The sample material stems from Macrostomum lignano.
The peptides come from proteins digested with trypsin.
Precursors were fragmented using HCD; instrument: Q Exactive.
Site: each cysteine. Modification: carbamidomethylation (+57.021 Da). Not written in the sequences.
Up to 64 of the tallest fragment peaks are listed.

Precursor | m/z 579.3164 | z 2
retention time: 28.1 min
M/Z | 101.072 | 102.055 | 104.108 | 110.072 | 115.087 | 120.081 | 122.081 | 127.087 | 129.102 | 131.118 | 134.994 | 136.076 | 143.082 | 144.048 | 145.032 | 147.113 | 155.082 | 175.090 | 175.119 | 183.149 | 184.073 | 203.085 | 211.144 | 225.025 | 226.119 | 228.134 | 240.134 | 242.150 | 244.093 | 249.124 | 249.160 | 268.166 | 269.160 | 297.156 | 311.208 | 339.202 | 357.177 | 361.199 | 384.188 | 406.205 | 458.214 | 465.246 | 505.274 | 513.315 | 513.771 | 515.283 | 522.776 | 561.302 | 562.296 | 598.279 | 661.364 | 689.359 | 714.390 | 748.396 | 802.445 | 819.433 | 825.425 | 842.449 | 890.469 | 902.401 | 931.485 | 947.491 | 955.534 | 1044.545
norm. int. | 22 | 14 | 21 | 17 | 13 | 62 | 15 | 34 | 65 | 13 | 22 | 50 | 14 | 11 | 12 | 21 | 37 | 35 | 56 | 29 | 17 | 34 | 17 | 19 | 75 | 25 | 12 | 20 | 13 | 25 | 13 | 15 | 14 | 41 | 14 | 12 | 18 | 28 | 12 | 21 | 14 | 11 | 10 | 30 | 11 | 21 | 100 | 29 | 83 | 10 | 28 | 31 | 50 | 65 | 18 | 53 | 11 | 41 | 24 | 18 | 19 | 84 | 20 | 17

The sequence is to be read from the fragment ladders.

Precursor at m/z 579.3164 and 2+, hence neutral mass 1156.618 Da.

Here is the y series, read from the C-terminus and starting from water plus a proton (19.018):
y1 175.119: +156.101 = R
y? 406.205: +231.086 = a gap that could be A + C(+57.02)
y? 505.274: +99.069 = V
y? 562.296: +57.022 = G
y? 661.364: +99.068 = V
y? 748.396: +87.032 = S
y? 819.433: +71.037 = A
y? 890.469: +71.036 = A
y? 947.491: +57.022 = G
y? 1044.545: +97.054 = P
Beyond the last y ion, up to the whole peptide (MH+): 113.08 = L/I

b ions: N-terminus first, starting mass one proton (1.007):
b2 211.144: +210.137 = a gap that could be L/I + P
b3 268.166: +57.022 = G
b4 339.202: +71.036 = A

These singly charged ions give only part of the sequence: LPGAASVGV[231.086 Da]R. Read L as L or I.

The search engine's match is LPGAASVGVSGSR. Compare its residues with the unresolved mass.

SGS accounts for the 231.086 gap (calc. 231.086).
The peptide's calculated mass is 1156.620 Da.

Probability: 99%
Fragment matches: 522.776 (y12++), 947.491 (y11), 562.296 (y6), 226.119 (internal-PGA), 748.396 (y8), 175.119 (y1), 819.433 (y9), 297.156 (internal-PGAA), 183.149 (a2), 661.364 (y7), 890.469 (y10), 406.205 (y4), 1044.545 (y12), 211.144 (b2), 268.166 (b3), 311.208 (a4), 384.188 (internal-PGAAS), 339.202 (b4), 513.771 (y12-H2O++), 465.246 (y11-H2O++), 505.274 (y5)
Likely interfering peptide: AMIQSNPQLR (2+), giving 203.085 (b2), 513.315 (y4), 714.390 (y6), 842.449 (y7), 955.534 (y8)